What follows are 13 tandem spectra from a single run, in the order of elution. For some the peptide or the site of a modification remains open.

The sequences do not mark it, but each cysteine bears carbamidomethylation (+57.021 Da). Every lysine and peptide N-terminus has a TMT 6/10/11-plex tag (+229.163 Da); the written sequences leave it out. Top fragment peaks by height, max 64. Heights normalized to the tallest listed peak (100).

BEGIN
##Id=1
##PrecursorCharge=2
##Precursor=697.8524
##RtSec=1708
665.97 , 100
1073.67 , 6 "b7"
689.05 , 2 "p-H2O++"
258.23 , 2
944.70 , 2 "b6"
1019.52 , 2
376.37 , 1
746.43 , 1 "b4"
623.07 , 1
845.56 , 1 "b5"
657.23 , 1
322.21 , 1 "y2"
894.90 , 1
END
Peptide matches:
1. MQQEVVEM(+15.99)R (confidence 90%)
Neutral mass: 1393.690 Da

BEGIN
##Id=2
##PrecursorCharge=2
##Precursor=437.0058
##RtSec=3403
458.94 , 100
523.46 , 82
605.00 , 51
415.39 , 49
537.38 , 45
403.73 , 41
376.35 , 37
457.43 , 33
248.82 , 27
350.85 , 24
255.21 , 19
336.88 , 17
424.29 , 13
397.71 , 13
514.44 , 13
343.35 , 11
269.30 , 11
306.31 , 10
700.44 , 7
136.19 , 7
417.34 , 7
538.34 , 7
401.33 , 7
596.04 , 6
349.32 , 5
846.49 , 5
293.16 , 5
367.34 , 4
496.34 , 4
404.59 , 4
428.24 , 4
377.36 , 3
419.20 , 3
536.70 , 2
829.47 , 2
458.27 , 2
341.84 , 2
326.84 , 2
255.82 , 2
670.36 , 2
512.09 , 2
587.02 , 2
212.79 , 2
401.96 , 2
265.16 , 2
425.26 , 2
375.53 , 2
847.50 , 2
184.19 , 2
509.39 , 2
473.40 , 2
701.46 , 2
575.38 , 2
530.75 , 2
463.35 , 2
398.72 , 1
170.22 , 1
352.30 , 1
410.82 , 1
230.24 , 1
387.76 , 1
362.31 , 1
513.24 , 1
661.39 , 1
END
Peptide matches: unidentified
Neutral mass: 871.997 Da

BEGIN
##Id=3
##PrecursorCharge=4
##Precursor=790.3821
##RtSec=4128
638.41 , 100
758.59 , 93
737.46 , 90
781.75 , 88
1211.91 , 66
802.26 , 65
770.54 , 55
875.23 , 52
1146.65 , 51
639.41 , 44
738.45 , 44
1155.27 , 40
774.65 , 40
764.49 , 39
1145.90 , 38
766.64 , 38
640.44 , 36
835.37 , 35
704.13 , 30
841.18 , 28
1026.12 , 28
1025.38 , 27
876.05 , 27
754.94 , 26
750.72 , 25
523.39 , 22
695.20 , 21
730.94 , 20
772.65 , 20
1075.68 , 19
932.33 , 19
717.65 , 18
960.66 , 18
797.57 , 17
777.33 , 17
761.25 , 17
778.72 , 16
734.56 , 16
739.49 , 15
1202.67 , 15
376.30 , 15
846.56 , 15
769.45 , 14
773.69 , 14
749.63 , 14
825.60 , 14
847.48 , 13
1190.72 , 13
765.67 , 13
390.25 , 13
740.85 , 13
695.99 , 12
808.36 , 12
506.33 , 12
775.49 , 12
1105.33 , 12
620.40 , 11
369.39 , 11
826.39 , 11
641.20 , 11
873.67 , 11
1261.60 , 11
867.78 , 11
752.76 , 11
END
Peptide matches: unidentified
Neutral mass: 3157.499 Da

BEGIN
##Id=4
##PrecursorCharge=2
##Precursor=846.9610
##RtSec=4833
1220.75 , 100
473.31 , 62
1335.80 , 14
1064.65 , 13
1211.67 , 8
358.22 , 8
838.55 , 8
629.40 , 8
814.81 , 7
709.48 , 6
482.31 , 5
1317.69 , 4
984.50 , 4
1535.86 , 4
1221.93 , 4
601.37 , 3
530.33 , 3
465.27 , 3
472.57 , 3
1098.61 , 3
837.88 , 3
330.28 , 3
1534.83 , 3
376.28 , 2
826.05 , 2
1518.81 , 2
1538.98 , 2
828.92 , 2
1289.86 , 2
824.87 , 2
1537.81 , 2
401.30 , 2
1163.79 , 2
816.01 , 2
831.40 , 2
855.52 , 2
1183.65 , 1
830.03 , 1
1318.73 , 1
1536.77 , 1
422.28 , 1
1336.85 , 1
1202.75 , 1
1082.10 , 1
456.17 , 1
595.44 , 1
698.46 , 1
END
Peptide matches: no confident match
Neutral mass: 1691.907 Da

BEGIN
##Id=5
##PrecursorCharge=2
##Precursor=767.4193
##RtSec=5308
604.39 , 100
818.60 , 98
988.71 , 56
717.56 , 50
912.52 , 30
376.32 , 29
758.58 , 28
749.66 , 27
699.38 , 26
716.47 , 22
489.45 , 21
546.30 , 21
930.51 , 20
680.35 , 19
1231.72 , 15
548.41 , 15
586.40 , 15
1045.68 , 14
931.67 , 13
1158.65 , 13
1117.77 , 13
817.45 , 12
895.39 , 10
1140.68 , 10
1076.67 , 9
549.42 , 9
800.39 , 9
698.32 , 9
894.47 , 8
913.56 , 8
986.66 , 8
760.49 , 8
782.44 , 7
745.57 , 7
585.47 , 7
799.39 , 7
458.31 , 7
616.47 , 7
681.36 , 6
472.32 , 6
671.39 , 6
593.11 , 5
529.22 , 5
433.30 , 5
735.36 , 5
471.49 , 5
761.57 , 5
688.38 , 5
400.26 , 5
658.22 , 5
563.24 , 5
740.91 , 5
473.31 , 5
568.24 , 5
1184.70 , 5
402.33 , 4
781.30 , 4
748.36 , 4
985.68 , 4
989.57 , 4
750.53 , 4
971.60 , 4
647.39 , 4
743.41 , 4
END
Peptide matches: no peptide assigned
Neutral mass: 1532.824 Da

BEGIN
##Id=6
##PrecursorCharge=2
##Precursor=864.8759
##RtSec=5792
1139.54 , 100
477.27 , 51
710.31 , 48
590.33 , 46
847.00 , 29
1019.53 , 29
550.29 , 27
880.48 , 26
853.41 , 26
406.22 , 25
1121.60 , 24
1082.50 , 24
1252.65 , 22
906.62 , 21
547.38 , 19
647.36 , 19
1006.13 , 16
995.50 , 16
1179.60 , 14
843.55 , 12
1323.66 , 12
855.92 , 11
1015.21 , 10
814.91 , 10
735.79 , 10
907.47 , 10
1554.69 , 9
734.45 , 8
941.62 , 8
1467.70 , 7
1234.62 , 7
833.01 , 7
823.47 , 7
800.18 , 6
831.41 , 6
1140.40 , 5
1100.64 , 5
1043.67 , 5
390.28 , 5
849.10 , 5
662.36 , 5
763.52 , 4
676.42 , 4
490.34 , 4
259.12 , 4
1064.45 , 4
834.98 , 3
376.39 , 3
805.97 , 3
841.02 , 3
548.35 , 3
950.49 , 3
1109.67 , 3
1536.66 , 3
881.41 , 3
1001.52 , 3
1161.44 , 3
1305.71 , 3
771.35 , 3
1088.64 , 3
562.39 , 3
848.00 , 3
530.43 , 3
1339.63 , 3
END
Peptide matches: unidentified
Neutral mass: 1727.737 Da

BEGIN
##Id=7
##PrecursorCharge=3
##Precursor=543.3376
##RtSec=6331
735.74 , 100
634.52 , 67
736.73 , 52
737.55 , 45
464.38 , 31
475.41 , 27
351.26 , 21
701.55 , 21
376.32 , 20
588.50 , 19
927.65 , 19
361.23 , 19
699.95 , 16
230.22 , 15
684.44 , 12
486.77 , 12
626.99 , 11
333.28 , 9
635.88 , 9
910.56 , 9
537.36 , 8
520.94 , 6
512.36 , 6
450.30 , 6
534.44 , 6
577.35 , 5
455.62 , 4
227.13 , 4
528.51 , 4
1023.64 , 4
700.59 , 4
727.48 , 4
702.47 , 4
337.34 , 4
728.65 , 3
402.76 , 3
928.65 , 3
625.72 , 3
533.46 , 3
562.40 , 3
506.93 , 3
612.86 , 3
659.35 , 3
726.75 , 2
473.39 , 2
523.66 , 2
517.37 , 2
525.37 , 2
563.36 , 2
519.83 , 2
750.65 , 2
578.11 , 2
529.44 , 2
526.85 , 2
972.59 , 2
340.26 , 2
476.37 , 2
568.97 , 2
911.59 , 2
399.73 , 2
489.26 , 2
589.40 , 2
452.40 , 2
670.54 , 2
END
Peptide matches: no peptide assigned
Neutral mass: 1626.991 Da

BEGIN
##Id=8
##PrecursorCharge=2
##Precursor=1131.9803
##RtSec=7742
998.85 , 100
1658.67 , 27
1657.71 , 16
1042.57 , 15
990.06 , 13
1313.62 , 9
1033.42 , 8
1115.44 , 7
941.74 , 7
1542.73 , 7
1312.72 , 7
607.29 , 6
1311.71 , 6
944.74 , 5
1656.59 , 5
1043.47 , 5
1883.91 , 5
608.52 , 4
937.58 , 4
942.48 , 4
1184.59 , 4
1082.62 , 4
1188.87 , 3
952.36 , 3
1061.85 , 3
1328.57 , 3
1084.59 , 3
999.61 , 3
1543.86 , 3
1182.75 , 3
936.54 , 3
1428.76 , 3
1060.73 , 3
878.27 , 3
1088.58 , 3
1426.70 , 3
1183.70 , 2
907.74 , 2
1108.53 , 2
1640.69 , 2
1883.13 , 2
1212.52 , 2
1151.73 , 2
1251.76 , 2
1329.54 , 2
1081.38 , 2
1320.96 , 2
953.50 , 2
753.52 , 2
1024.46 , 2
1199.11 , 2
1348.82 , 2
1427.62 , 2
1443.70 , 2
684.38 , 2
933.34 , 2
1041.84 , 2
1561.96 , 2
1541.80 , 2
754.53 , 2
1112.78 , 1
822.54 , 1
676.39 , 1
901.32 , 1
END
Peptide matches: unidentified
Neutral mass: 2261.946 Da

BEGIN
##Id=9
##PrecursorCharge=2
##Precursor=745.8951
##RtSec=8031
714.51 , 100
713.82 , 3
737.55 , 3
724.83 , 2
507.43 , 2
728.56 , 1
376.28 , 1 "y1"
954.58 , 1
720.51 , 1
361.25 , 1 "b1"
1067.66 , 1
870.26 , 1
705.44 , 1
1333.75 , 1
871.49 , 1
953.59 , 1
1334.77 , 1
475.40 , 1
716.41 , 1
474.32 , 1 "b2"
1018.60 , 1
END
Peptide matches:
1. MIM(+15.99)SFEMK (confidence 85%)
Neutral mass: 1489.776 Da

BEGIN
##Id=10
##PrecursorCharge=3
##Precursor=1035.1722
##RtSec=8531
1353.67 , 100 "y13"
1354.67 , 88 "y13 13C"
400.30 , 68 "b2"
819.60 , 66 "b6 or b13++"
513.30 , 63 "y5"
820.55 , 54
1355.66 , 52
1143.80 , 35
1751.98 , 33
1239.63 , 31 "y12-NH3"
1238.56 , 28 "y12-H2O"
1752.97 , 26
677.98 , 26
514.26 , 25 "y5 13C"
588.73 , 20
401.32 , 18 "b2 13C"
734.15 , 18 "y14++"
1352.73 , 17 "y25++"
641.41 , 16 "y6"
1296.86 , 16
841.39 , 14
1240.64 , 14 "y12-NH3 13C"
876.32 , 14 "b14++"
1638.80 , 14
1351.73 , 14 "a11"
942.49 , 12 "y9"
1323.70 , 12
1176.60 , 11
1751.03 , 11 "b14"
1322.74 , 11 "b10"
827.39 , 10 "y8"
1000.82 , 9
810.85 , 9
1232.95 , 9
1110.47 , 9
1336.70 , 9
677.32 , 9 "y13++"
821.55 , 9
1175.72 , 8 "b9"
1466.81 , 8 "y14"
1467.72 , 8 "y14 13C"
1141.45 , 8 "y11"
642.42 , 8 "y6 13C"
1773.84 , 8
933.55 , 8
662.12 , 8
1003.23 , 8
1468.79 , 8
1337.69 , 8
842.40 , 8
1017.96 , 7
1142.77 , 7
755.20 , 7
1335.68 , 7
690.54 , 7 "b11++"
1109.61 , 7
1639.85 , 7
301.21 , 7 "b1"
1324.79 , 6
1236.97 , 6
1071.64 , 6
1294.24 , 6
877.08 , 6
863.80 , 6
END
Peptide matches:
1. AVPPPQPQMFGEELPDAQDGEQPGPSR (confidence 90%)
Neutral mass: 3102.495 Da

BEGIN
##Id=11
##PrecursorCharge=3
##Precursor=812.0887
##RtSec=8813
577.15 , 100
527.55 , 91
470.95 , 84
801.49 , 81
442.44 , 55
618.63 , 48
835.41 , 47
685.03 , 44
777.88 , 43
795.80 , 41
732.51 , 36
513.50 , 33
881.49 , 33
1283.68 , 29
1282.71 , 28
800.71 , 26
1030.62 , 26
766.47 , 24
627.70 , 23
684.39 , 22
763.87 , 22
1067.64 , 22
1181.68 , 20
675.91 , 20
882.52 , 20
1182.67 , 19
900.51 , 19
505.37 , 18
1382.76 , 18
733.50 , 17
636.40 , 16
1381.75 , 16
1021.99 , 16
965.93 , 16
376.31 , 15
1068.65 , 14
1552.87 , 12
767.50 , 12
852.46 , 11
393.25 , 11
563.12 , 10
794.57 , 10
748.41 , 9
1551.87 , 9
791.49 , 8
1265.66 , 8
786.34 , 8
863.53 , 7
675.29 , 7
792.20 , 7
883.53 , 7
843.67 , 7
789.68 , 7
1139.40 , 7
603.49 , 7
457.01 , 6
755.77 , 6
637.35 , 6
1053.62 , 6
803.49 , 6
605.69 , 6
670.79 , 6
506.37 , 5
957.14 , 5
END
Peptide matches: unidentified
Neutral mass: 2433.244 Da

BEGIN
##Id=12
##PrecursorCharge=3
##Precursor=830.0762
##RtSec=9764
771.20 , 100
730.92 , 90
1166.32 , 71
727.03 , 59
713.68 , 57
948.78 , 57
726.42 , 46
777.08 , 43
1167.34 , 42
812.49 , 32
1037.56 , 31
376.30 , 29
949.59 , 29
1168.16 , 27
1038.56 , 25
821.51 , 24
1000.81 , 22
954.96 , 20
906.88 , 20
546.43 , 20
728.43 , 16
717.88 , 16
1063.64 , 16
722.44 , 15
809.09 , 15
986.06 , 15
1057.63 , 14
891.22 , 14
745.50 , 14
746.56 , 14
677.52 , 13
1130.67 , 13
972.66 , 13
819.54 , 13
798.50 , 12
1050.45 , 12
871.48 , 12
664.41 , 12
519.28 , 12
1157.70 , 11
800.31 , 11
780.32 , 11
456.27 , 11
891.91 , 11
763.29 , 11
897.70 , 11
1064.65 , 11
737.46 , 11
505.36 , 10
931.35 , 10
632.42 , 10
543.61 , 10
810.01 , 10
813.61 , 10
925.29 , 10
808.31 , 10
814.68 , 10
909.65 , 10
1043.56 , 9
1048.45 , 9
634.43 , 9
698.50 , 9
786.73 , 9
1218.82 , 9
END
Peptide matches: no reliable match
Neutral mass: 2487.207 Da

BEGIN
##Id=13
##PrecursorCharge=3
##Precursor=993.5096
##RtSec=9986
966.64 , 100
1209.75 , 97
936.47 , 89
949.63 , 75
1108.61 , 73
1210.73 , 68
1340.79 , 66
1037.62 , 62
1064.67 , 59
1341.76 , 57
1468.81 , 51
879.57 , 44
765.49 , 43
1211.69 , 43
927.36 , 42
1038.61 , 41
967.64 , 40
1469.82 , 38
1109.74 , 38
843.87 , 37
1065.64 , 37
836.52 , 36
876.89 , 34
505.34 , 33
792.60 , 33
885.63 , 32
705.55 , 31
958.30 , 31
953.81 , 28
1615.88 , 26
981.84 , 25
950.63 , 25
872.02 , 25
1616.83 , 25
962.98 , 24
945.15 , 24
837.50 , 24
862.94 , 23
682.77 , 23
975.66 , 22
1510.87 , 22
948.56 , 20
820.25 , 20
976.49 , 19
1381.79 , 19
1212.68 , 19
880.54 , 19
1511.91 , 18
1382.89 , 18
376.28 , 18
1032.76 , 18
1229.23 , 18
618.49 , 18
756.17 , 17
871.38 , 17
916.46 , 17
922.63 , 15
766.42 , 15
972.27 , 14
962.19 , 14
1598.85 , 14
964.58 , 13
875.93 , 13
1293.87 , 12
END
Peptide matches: unidentified
Neutral mass: 2977.507 Da

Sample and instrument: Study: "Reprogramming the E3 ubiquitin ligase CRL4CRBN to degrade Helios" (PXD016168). Sample from Homo sapiens. Experimental condition: run type: fraction series; strain: Jurkat; material: cells; health: T-cell acute lymphoblastic leukemia cell line; time: 4 hours; tmt channels: vehicle (DMSO) x3, ALV1 1 µM, ALV2 1 µM; fraction: 13. Cleaved with trypsin. Fragmentation was carried out by CID, with Orbitrap Fusion Lumos as the instrument. Low-resolution MS/MS; allow 0.5 m/z on fragment masses.